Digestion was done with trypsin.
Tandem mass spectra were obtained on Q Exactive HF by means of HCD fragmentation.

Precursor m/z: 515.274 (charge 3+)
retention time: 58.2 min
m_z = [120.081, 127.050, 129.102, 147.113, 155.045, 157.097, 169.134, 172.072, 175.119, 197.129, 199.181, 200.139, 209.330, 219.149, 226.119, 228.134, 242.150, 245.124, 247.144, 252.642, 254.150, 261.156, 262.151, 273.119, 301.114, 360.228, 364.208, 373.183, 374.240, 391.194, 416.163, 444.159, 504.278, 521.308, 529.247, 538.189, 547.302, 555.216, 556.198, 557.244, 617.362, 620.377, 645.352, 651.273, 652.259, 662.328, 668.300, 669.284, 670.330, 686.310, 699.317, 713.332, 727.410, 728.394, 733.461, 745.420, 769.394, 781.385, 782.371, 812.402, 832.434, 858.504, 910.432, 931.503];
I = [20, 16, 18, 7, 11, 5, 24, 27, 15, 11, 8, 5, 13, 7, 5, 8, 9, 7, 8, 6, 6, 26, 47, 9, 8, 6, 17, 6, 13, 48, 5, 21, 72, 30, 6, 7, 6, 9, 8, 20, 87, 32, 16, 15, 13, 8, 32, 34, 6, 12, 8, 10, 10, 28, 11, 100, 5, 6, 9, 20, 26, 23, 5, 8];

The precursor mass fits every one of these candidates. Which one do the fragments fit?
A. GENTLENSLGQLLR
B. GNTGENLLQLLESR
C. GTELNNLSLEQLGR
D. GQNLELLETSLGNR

B, peptide GNTGENLLQLLESR.

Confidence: 99%
Fragment matches: {"155.045": "b2-NH3", "172.072": "b2", "175.119": "y1", "200.139": "internal-NL-CO", "228.134": "internal-NL", "242.150": "internal-LQ", "245.124": "a3", "252.642": "y4²⁺", "262.151": "y2", "273.119": "b3", "301.114": "internal-GEN", "364.208": "y6-H2O²⁺", "373.183": "y3-H2O", "391.194": "y3", "504.278": "y4", "555.216": "b6-H2O", "556.198": "b6-NH3", "617.362": "y5", "668.300": "b7-H2O", "669.284": "b7-NH3", "686.310": "b7", "727.410": "y6-H2O", "728.394": "y6-NH3", "745.420": "y6", "781.385": "b8-H2O", "782.371": "b8-NH3", "858.504": "y7", "910.432": "b9-NH3"}